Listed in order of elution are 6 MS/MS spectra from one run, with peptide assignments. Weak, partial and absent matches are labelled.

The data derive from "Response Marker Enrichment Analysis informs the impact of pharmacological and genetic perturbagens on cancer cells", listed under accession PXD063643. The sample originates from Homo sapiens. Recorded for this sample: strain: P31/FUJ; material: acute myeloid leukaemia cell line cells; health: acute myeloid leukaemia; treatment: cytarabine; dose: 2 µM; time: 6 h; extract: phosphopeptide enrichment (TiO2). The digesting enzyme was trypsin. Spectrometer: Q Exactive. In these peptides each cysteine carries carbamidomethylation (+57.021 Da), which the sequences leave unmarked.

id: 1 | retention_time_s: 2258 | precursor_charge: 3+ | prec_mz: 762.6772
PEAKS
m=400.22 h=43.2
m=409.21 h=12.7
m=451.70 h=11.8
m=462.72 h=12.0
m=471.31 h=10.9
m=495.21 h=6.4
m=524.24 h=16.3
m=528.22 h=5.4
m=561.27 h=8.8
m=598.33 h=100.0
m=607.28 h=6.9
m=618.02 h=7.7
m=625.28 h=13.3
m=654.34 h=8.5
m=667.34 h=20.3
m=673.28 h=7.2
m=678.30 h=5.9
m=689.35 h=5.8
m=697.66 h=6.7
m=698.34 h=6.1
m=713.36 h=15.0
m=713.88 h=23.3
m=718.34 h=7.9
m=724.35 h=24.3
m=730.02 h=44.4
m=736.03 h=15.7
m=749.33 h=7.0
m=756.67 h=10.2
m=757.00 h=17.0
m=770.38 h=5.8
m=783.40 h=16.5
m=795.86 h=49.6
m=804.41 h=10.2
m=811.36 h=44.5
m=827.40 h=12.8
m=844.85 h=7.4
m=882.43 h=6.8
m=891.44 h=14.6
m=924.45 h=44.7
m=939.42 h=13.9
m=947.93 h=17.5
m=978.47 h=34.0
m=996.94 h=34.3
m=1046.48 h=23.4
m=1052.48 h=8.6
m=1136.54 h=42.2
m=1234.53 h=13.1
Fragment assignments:
400.22 → y3
409.21 → b4
451.70 → y7²⁺
495.21 → y8²⁺
524.24 → b5
598.33 → y5
607.28 → b6-H2O
625.28 → b6
667.34 → y6-H3PO4
673.28 → y12-NH3²⁺
689.35 → y13-H3PO4²⁺
730.02 → precursor-H3PO4³⁺
756.67 → precursor-H2O³⁺
757.00 → precursor-NH3³⁺
795.86 → b15-H3PO4²⁺
804.41 → y7-H3PO4
811.36 → b7
844.85 → b15²⁺
891.44 → y8-H3PO4
924.45 → b8
939.42 → y16²⁺
947.93 → y17-H3PO4²⁺
978.47 → y9-H3PO4
996.94 → y17²⁺
1046.48 → y18²⁺
1136.54 → y11-H3PO4
1234.53 → y11
Candidate sequences:
#1 PPVDDTWLQSASSHS(+79.97)PTPQR [95%]
PTMs: phosphorylation on S15 | Calculated monoisotopic mass: 2285.0114 Da | Precursor error: -0.7 ppm | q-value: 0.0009

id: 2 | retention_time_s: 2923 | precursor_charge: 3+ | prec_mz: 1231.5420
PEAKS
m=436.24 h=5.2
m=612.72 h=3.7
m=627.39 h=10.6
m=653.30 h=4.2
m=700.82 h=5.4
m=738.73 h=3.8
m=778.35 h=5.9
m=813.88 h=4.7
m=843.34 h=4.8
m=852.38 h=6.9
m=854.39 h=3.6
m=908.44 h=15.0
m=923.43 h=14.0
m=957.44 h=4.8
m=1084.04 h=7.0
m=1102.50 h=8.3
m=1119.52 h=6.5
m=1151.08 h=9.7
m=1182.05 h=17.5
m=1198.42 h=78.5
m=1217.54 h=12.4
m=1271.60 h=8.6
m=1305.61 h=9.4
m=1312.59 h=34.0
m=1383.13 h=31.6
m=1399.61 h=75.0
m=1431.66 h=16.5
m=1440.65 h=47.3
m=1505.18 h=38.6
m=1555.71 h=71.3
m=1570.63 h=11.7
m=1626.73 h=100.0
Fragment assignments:
436.24 → y4
778.35 → y15²⁺
813.88 → y16²⁺
854.39 → y17-H2O²⁺
908.44 → y8
923.43 → b10-H3PO4
1217.54 → b12
1312.59 → y12
1399.61 → y13
1555.71 → y15
1626.73 → y16
Candidate sequences:
#1 EAGSGPARQS(+79.97)PVAMETASTGVAGVSSAMDHTFSTTSK at M+2 [40%]
#2 EAGS(+79.97)GPARQSPVAMETASTGVAGVSSAMDHTFSTTSK at M+2 [10%]
#3 something else [50%]
The doubt is over which residue is modified.

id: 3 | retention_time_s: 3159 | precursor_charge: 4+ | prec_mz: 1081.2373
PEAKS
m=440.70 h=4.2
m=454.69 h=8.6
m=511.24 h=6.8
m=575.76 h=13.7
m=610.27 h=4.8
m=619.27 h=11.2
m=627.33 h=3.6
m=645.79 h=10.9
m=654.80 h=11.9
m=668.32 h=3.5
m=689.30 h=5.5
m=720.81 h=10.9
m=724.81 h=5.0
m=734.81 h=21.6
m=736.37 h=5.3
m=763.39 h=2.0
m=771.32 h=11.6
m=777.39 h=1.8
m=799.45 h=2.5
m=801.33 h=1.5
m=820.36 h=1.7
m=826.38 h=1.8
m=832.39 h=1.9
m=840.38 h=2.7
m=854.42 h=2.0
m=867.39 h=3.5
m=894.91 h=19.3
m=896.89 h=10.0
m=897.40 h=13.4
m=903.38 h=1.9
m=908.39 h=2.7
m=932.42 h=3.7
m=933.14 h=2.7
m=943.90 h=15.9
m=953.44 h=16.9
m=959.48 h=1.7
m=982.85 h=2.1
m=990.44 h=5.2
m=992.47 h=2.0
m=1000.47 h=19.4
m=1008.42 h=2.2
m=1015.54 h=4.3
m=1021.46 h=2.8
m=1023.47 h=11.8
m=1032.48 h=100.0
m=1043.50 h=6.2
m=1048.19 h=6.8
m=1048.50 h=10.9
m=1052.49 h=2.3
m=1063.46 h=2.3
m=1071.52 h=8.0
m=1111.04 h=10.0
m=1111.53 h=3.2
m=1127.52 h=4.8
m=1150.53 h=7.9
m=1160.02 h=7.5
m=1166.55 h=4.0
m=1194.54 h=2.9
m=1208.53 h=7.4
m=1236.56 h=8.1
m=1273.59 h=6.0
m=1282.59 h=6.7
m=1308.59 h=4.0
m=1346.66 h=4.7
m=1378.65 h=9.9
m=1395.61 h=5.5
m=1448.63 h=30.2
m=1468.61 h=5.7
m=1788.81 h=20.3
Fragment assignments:
454.69 → b8²⁺
511.24 → b9²⁺
575.76 → b10²⁺
610.27 → b11-H2O²⁺
619.27 → b11²⁺
645.79 → b12-H2O²⁺
654.80 → b12²⁺
668.32 → b18³⁺
734.81 → b13²⁺
763.39 → y6
771.32 → b7
832.39 → y7-H2O
896.89 → b16²⁺
897.40 → b16²⁺ iso1
908.39 → b8
953.44 → b17²⁺
990.44 → y17-H3PO4²⁺
1021.46 → b9
1150.53 → b10
1208.53 → y20²⁺
1273.59 → y10
1308.59 → b12
1378.65 → y23²⁺
1468.61 → b13
Candidate sequences:
#1 DREGPTDHLESACPLNLPLQN(+0.98)NHT(+79.97)AADM(+15.99)YLSPVRS(+79.97)PK at M+1 [30%]
#2 DREGPTDHLESACPLNLPLQNN(+0.98)HT(+79.97)AADM(+15.99)YLSPVRS(+79.97)PK at M+1 [25%]
#3 DREGPTDHLESACPLNLPLQNNHT(+79.97)AADM(+15.99)YLSPVRS(+79.97)PK at M+2 [25%]
#4 something else [20%]
The extra dalton could be deamidation or an isotope peak.

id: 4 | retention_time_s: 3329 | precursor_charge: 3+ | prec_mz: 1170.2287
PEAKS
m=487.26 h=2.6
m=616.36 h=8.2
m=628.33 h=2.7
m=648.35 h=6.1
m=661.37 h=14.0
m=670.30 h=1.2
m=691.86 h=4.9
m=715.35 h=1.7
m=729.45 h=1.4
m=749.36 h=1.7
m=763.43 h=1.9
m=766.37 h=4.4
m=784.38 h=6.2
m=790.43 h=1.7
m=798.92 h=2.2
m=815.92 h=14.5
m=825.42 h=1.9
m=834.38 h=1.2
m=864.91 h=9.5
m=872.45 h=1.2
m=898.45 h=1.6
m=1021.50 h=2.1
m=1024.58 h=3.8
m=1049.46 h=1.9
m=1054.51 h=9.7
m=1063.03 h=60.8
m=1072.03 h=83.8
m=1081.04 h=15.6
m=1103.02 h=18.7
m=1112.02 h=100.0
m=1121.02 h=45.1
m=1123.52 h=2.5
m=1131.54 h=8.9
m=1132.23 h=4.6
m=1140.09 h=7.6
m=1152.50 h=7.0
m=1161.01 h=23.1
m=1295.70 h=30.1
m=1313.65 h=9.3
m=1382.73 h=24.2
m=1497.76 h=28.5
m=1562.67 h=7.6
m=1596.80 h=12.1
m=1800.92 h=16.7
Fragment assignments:
616.36 → y6
628.33 → b6
648.35 → y13²⁺
691.86 → y14²⁺
715.35 → b7
729.45 → y7
784.38 → b8-H3PO4
798.92 → y16²⁺
872.45 → y17²⁺
1024.58 → y10
1063.03 → y21²⁺
1131.54 → b11-H3PO4
1140.09 → y23²⁺
1295.70 → y13
1313.65 → y26²⁺
1382.73 → y14
1497.76 → y15
1596.80 → y16
1800.92 → y18
Candidate sequences:
#1 KEELGASS(+79.97)PSYGPPNLGFVDSPSSGTHLGGLELK at M+1 [85%]
#2 something else [15%]
PTMs: phosphorylation on S8 | Calculated monoisotopic mass: 3506.6607 Da | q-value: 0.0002

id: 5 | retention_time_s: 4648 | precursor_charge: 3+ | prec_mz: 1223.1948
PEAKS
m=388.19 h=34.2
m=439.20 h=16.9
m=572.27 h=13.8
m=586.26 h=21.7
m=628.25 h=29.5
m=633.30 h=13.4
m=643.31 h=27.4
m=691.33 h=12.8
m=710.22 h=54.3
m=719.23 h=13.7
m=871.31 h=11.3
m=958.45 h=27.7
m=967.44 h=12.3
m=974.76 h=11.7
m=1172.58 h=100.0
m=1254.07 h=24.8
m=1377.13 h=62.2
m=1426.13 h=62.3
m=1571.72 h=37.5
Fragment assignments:
572.27 → y4
643.31 → y5
710.22 → b12-H2O²⁺
719.23 → b12²⁺
958.45 → y8
1172.58 → y10
Candidate sequences:
#1 HDSEQDNS(+79.97)DNNTIFVQGLGENVTIESVADYFK at M+2 [20%]
#2 HDS(+79.97)EQDNSDNNTIFVQGLGENVTIESVADYFK at M+2 [20%]
#3 HDSEQDNSDNNT(+79.97)IFVQGLGEN(+0.98)VTIESVADYFK at M+1 [5%]
#4 HDSEQDNSDNNT(+79.97)IFVQGLGENVTIESVADYFK at M+2 [5%]
#5 something else [50%]

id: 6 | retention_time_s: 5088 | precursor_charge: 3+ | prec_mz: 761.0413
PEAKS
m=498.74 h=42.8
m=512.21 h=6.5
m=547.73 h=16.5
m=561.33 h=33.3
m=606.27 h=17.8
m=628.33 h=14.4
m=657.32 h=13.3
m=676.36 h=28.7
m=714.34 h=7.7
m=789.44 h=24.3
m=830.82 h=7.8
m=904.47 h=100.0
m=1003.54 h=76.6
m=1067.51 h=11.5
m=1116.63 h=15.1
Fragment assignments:
561.33 → y5
657.32 → b6-H3PO4
676.36 → y6
714.34 → b7-H3PO4
789.44 → y7
904.47 → y8
1003.54 → y9
1067.51 → b11-H3PO4
1116.63 → y10
Candidate sequences:
#1 T(+79.97)PESFLGPNAALVDLDSLVSR [80%]
#2 TPES(+79.97)FLGPNAALVDLDSLVSR [10%]
The doubt is over which residue is modified.